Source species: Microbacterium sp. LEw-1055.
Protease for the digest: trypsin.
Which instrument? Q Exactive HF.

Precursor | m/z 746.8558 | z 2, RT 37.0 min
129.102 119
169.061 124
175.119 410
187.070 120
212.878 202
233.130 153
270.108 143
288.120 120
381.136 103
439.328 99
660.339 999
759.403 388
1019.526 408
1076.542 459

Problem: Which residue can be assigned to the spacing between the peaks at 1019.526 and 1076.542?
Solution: The peaks are 57.016 apart, matching glycine (G) with residue mass 57.021.

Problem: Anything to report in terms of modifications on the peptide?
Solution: Nope.

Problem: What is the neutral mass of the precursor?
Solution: Neutral mass: 1491.697 Da; formula: (m/z − 1.00728) × 2.

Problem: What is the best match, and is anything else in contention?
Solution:
#1 EGTEGPYVGNGGSIR [near certain, 99%]

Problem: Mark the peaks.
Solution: 169.061 b2-18; 175.119 y1; 187.070 b2; 270.108 b3-18; 288.120 b3; 660.339 y7; 759.403 y8; 1019.526 y10; 1076.542 y11

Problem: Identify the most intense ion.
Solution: m/z 660.339 = y7; the last 7 residues (GNGGSIR), charge 1+.